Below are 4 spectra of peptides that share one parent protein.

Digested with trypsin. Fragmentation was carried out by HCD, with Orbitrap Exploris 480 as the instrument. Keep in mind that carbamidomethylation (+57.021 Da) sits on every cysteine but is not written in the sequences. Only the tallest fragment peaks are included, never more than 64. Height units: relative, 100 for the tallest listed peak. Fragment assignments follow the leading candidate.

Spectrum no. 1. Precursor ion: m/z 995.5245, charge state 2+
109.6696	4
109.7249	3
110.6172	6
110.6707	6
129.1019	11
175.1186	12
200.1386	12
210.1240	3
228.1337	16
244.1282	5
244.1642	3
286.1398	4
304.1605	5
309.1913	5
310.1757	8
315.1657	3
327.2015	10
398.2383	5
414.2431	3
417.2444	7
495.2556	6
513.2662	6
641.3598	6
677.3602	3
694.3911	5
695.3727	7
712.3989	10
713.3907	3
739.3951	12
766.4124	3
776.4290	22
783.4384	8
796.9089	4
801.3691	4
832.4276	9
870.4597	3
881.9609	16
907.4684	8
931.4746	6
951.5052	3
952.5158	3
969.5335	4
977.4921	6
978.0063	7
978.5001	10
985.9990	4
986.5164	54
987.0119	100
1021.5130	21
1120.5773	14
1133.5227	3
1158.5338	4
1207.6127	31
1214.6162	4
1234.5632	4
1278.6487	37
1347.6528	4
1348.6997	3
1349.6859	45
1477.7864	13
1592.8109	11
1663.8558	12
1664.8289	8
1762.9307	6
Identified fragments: 175.1186 [y(1) +R], 304.1605 [y(2) +E], 417.2444 [y(3) +I], 776.4290 [y(6) +PYV], 907.4684 [y(7) +M], 1021.5130 [y(8) +N], 1120.5773 [y(9) +V], 1207.6127 [y(10) +S], 1278.6487 [y(11) +A], 1349.6859 [y(12) +A], 1477.7864 [y(13) +K], 739.3951 [y(13)(2+)], 1592.8109 [y(14) +D], 796.9089 [y(14)(2+)], 1663.8558 [y(15) +A], 832.4276 [y(15)(2+)], 881.9609 [y(16)(2+) +V], 228.1337 [b(2) +QV], 327.2015 [b(3) +V], 398.2383 [b(4) +A], 513.2662 [b(5) +D], 641.3598 [b(6) +K], 712.3989 [b(7) +A], 783.4384 [b(8) +A], 870.4597 [b(9) +S], 969.5335 [b(10) +V], 1214.6162 [b(12) +NM], 210.1240 [b(2)-18], 309.1913 [b(3)-18], 310.1757 [b(3)-17], 495.2556 [b(5)-18], 694.3911 [b(7)-18], 695.3727 [b(7)-17], 766.4124 [b(8)-17], 952.5158 [b(10)-17], 200.1386 [a(2)], 986.5164 [precursor-18(2+)], 987.0119 [precursor-17(2+)], 244.1282 [internal DK], 286.1398 [internal VAD], 315.1657 [internal ADK]
Best candidate: QVVADKAASVNMPYVIER, probability 0.99

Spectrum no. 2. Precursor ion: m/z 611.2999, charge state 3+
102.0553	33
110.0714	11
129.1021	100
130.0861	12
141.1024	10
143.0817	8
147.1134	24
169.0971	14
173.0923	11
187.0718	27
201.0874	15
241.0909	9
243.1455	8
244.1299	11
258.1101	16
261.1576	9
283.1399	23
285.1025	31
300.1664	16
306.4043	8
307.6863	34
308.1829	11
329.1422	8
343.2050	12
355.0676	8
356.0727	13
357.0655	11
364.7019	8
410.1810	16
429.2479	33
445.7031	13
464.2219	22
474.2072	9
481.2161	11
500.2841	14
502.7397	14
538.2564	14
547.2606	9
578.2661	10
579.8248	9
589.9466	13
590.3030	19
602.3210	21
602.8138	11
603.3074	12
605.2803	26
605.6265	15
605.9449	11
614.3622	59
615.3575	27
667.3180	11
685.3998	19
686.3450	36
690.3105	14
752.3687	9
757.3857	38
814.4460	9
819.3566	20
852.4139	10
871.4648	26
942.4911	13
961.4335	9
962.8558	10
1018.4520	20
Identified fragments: 147.1134 [y(1) +K], 614.3622 [y(6)], 307.6863 [y(6)(2+)], 685.3998 [y(7) +A], 343.2050 [y(7)(2+)], 814.4460 [y(8) +E], 871.4648 [y(9) +G], 942.4911 [y(10) +A], 752.3687 [y(15)(2+)], 201.0874 [b(2) +AE], 690.3105 [b(6)], 819.3566 [b(7) +E], 410.1810 [b(7)(2+)], 445.7031 [b(8)(2+) +A], 961.4335 [b(9) +A], 481.2161 [b(9)(2+)], 1018.4520 [b(10) +G], 129.1021 [y(1)-18], 130.0861 [y(1)-17], 429.2479 [y(4)-17], 500.2841 [y(5)-17], 173.0923 [a(2)], 605.6265 [precursor-17(3+)], 258.1101 [internal AGE], 283.1399 [internal PAN], 300.1664 [internal NKG], 102.0553 [E immonium]
Best candidate: AEKVDM[+15.9949]EAAGEAPANKGK, probability 0.99

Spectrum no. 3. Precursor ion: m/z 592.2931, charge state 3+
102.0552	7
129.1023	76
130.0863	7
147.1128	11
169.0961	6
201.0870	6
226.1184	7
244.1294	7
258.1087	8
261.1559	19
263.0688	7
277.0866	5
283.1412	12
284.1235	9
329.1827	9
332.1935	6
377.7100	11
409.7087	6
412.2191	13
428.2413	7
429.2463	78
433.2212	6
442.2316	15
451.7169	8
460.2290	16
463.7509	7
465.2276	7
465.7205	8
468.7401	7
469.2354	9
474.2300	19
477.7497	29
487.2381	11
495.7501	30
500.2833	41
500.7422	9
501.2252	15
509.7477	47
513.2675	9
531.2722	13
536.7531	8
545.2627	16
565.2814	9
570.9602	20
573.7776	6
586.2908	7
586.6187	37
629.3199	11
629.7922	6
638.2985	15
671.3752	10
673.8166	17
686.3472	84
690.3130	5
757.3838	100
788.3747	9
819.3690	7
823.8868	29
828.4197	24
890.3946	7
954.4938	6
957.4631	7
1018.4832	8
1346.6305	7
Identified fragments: 147.1128 [y(1) +K], 261.1559 [y(2) +N], 332.1935 [y(3) +A], 429.2463 [y(4) +P], 500.2833 [y(5) +A], 629.3199 [y(6) +E], 686.3472 [y(7) +G], 757.3838 [y(8) +A], 828.4197 [y(9) +A], 957.4631 [y(10) +E], 788.3747 [y(15)(2+)], 823.8868 [y(16)(2+) +A], 329.1827 [b(3) +KAE], 671.3752 [b(6) +KVD], 409.7087 [b(7)(2+) +M[+15.9949]], 474.2300 [b(8)(2+) +E], 1018.4832 [b(9) +A], 509.7477 [b(9)(2+)], 545.2627 [b(10)(2+) +A], 573.7776 [b(11)(2+) +G], 638.2985 [b(12)(2+) +E], 1346.6305 [b(13) +A], 673.8166 [b(13)(2+)], 129.1023 [y(1)-18], 130.0863 [y(1)-17], 244.1294 [y(2)-17], 412.2191 [y(4)-17], 465.2276 [b(8)-18(2+)], 465.7205 [b(8)-17(2+)], 954.4938 [b(9)-64], 500.7422 [b(9)-18(2+)], 536.7531 [b(10)-17(2+)], 570.9602 [precursor-64(3+)], 586.2908 [precursor-18(3+)], 586.6187 [precursor-17(3+)], 169.0961 [internal AP], 201.0870 [internal AE], 258.1087 [internal AGE], 263.0688 [internal DM[+15.9949]], 277.0866 [internal M[+15.9949]E], 283.1412 [internal PAN], 102.0552 [E immonium]
Best candidate: KAEKVDM[+15.9949]EAAGEAPANK, probability 0.99

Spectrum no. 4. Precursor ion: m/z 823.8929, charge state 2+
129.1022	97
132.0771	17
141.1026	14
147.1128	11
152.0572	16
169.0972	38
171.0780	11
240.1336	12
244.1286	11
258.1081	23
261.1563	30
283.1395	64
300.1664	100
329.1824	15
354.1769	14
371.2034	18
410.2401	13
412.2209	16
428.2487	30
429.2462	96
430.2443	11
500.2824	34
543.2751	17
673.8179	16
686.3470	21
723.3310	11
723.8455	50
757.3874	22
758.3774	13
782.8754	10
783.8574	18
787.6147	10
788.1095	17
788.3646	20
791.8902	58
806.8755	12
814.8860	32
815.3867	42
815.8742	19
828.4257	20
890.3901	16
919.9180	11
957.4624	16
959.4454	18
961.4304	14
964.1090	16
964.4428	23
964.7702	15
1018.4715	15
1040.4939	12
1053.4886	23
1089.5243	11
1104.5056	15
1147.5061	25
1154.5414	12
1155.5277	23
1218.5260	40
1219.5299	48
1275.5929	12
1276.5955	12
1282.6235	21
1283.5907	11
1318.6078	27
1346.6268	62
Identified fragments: 147.1128 [y(1) +K], 261.1563 [y(2) +N], 429.2462 [y(4) +PA], 500.2824 [y(5) +A], 686.3470 [y(7) +GE], 757.3874 [y(8) +A], 828.4257 [y(9) +A], 957.4624 [y(10) +E], 1104.5056 [y(11) +M[+15.9949]], 1219.5299 [y(12) +D], 1318.6078 [y(13) +V], 723.8455 [y(14)(2+) +K], 788.3646 [y(15)(2+) +E], 329.1824 [b(3) +AEK], 428.2487 [b(4) +V], 543.2751 [b(5) +D], 890.3901 [b(8) +M[+15.9949]EA], 961.4304 [b(9) +A], 1147.5061 [b(11) +GE], 1218.5260 [b(12) +A], 129.1022 [y(1)-18], 244.1286 [y(2)-17], 412.2209 [y(4)-17], 1155.5277 [y(12)-64], 410.2401 [b(4)-18], 791.8902 [precursor-64(2+)], 814.8860 [precursor-18(2+)], 815.3867 [precursor-17(2+)], 141.1026 [internal AP-28], 169.0972 [internal AP], 240.1336 [internal APA], 258.1081 [internal AGE], 283.1395 [internal PAN], 354.1769 [internal APAN]
Best candidate: AEKVDM[+15.9949]EAAGEAPANK, probability 0.90

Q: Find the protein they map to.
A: Small ribosomal subunit protein uS2 (rpsB, A0AB37MFR7, Bacteroides intestinalis).

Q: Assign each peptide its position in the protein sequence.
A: QVVADKAASVNMPYVIER (78-95), KAEKVDMEAAGEAPANK (229-245), AEKVDMEAAGEAPANK (230-245), AEKVDMEAAGEAPANKGK (230-247).

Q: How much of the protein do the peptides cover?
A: A total of 37 of 278 residues (13%).